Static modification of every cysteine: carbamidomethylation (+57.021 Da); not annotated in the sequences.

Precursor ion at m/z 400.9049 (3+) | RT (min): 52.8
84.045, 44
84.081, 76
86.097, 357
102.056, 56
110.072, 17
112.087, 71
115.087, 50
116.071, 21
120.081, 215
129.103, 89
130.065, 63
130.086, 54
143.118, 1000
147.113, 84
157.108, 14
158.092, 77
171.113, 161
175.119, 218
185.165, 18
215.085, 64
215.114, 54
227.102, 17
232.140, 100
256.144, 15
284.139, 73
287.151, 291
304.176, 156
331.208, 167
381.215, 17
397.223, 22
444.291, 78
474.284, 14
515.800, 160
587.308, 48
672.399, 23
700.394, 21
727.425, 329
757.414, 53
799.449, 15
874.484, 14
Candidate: AVFRPWIVGR - 0.60; else GIFRPWIVGR - 0.30; else AVFRPWLVGR - 0.10
Measured neutral mass: 1199.693 Da
Interpreted peaks for the first candidate: 86.097 -> immonium L/I; 112.087 -> immonium R-NH3; 120.081 -> immonium F; 143.118 -> a2; 157.108 -> y1-H2O; 158.092 -> y1-NH3; 171.113 -> b2; 175.119 -> y1; 215.114 -> y2-NH3; 232.140 -> y2; 256.144 -> int PW-CO; 284.139 -> int PW; 304.176 -> int FR; 331.208 -> y3; 397.223 -> int PWI; 444.291 -> y4; 474.284 -> b4; 515.800 -> y8^2+; 587.308 -> int FRPW; 727.425 -> y6; 757.414 -> b6

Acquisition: The sample was obtained from Microbacterium sp. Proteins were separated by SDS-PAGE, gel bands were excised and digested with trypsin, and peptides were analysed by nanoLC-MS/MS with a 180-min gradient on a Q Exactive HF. Conditions of this sample: strain: HG3. The protease used was trypsin. The mass spectrometer used for acquisition was Q Exactive HF.